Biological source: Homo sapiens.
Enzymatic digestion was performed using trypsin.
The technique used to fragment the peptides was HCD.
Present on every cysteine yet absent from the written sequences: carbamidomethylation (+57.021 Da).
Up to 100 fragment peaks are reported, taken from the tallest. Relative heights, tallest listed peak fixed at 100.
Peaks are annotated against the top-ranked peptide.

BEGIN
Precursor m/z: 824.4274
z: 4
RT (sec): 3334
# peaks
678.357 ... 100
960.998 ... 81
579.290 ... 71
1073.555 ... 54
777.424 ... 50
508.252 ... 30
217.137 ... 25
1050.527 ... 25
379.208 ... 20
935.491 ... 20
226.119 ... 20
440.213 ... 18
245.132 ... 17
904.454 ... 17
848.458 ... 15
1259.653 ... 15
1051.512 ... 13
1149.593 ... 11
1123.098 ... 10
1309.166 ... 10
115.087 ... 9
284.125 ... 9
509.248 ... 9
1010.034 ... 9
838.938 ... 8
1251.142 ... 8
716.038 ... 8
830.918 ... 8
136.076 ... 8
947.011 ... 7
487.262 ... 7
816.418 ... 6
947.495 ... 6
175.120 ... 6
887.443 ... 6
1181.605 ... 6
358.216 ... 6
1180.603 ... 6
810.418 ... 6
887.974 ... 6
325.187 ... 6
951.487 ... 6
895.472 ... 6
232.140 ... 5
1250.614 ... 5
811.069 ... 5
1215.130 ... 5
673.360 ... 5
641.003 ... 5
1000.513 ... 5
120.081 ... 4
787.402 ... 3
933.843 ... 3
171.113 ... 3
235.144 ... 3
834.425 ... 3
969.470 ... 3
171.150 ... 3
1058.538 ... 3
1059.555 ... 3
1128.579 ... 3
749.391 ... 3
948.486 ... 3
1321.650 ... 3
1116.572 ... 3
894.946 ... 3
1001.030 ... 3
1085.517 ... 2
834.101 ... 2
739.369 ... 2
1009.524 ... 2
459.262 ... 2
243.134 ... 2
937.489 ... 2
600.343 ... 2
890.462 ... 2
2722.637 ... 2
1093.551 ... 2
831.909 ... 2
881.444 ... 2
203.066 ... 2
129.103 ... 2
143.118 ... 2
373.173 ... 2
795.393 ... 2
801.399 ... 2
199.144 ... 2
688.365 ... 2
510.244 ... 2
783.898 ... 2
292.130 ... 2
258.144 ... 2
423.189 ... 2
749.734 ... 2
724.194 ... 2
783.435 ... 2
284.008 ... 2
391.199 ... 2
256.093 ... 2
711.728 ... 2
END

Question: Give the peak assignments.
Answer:
678.357,y6
960.998,b16++
579.290,y5
1073.555,b18++
777.424,y7
508.252,y4
217.137,a2
1050.527,y10
379.208,y3
935.491,y9
226.119,internal PQ
440.213,internal PQVD
245.132,b2
904.454,b15++
848.458,y8
1259.653,b22++
1149.593,y11
1123.098,b19++
1309.166,b23++
1251.142,b22-NH3++
716.038,b18+++
830.918,b14++
487.262,b4
816.418,b7
175.120,y1
358.216,b3
1180.603,b20++
325.187,internal PQV
232.140,y2
1250.614,b22-H2O++
1215.130,b21-H2O++
673.360,b17+++
641.003,b16+++
1000.513,b17-H2O++
120.081,imm(F)
787.402,b20+++
171.113,internal AV
171.150,internal VV-CO
1321.650,b11-H2O
1009.524,b17++
459.262,a4
243.134,internal LE
600.343,b5
203.066,internal DS
143.118,internal AV-CO
373.173,internal VDSA
795.393,b13++
199.144,internal VV
258.144,internal KE

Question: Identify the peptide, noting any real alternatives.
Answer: MLLELSEEHKEHLAFLPQVDSAVVAEFGR, probability 0.99

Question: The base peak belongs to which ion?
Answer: m/z 678.357 = y6; the last 6 residues (VAEFGR), charge 1+.

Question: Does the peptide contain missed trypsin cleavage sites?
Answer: After K10; 1 in total.

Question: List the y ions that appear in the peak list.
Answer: y1, y2, y3, y4, y5, y6, y7, y8, y9, y10 and y11.

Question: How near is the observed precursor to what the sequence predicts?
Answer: Theoretical m/z 824.4261; mass error +1.5 ppm.